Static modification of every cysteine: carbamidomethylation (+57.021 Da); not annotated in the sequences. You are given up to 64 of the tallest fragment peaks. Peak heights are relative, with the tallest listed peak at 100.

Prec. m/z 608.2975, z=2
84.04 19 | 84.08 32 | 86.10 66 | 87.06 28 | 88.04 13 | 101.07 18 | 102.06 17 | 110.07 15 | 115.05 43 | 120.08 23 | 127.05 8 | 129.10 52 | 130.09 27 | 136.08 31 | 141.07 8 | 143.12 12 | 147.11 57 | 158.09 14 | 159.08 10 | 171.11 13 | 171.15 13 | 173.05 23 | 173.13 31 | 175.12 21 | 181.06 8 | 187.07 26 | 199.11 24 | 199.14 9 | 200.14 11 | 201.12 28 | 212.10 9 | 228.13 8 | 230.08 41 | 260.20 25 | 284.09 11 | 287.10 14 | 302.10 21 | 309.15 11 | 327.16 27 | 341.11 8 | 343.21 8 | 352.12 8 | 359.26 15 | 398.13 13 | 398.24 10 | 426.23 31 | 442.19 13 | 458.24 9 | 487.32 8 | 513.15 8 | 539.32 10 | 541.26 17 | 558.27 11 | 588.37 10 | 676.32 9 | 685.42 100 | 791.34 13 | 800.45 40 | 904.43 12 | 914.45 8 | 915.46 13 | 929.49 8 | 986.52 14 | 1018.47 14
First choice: GGDGEDPTQVLK
Posterior probability: 0.99
Alternative assignments: none found
PTMs: none
Elemental formula: C50H82N14O21
Theoretical neutral mass: 1214.5779 Da
Error: +2.1 ppm
Cleavages seen: 10 of 11
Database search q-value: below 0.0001
Protein: Uncharacterized protein (PHATRDRAFT_54869, B7G685)
Species: Phaeodactylum tricornutum
Annotation: 84.04: immonium E-H2O; 84.08: immonium K-NH3; 86.10: immonium L/I; 87.06: a_2; 88.04: immonium D; 101.07: immonium Q; 102.06: immonium E; 115.05: b_2; 129.10: y_1-H2O; 130.09: y_1-NH3; 147.11: y_1; 159.08: internal GE-CO; 171.11: internal PT-CO; 173.05: internal GD; 187.07: internal GE; 199.11: internal PT; 200.14: internal QV-CO; 228.13: internal QV; 230.08: b_3; 260.20: y_2; 284.09: internal DGE-H2O; 287.10: b_4; 302.10: internal DGE; 309.15: internal PTQ-H2O; 327.16: internal PTQ; 343.21: y_6++; 359.26: y_3; 398.13: b_5-H2O; 426.23: internal PTQV; 442.19: internal DPTQ; 487.32: y_4; 513.15: b_6-H2O; 539.32: internal PTQVL; 588.37: y_5; 685.42: y_6; 800.45: y_7; 929.49: y_8

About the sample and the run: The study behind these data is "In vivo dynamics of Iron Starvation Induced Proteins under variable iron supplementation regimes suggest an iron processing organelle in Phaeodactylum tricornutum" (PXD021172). The sample derives from Phaeodactylum tricornutum. Sample details: material: cells. Proteins were digested with trypsin. Mass spectrometer used: Q Exactive Plus.